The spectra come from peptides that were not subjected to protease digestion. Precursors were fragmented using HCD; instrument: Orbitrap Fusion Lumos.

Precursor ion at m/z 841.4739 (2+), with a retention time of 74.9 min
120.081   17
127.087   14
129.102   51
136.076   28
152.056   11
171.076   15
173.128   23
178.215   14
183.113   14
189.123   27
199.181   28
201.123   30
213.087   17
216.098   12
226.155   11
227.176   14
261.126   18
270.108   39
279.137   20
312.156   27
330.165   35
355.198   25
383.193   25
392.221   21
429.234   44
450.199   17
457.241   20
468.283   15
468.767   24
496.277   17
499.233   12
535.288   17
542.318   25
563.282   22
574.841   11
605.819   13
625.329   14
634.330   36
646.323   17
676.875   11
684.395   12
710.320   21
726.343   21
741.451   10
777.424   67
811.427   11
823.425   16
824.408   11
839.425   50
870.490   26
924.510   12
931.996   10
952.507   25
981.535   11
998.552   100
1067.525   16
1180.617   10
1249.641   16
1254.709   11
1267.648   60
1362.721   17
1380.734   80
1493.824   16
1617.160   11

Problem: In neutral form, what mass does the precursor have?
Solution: Using (m/z − 1.00728) × 2, the mass is 1680.933 Da.

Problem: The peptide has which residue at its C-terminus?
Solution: Glycine (G)

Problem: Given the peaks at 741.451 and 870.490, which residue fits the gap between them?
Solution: The difference is 129.039, which corresponds to glutamate (E), residue mass 129.043.

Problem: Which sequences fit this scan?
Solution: VTEVIKAEQPDGLILG (99%)

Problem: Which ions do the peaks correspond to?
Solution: 189.123 [y2+]; 684.395 [y7+]; 201.123 [b2+]; 330.165 [b3+]; 429.234 [b4+]; 542.318 [b5+]; 741.451 [b7+]; 870.490 [b8+]; 998.552 [b9+]; 605.819 [b11++]; 1267.648 [b12+]; 634.330 [b12++]; 1380.734 [b13+]; 1493.824 [b14+]; 183.113 [b2-H2O+]; 312.156 [b3-H2O+]; 1249.641 [b12-H2O+]; 625.329 [b12-H2O++]; 1362.721 [b13-H2O+]; 173.128 [a2+]; 199.181 [int(LI-CO)]; 213.087 [int(PD)]; 227.176 [int(LI)]; 270.108 [int(PDG)]; 383.193 [int(PDGL)]; 457.241 [int(KAEQ)]; 496.277 [int(PDGLI)]

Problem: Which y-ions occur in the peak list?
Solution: y2 and y7.